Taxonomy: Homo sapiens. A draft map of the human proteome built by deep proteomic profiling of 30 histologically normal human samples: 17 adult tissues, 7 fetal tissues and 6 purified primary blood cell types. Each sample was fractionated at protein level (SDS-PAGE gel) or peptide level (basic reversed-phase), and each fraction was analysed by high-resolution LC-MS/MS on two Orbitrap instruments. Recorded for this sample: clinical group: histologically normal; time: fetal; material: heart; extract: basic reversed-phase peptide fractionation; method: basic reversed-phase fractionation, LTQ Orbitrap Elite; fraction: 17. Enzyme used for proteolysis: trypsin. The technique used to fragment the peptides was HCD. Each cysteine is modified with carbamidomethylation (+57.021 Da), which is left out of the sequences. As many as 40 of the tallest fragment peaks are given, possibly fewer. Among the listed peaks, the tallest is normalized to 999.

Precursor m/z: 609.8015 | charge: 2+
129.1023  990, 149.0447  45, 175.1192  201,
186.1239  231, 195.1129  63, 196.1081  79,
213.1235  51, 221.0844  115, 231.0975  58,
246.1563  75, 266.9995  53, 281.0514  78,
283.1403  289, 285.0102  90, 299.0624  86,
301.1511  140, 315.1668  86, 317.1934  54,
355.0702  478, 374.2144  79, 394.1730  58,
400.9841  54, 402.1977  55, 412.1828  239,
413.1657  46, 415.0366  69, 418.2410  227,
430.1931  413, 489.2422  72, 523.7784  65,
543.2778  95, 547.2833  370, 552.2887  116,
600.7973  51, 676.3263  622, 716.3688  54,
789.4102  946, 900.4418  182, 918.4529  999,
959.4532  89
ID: DGKELEETAAR
Confidence: 0.99
Mods: none; Protein match: Titin (TTN, Q8WZ42); Residues: 25671-25681; Species: Homo sapiens; Order not shown by the fragments: none
Peak assignments:
175.1192,y1
186.1239,int(GK)
231.0975,int(ET)
246.1563,y2
283.1403,b3-H2O
301.1511,b3
315.1668,int(GKE)
317.1934,y3
402.1977,a4
412.1828,b4-H2O
413.1657,b4-NH3
418.2410,y4
430.1931,b4
523.7784,y9^2
543.2778,b5
547.2833,y5
552.2887,y10^2
600.7973,prec-H2O^2
676.3263,y6
789.4102,y7
900.4418,y8-H2O
918.4529,y8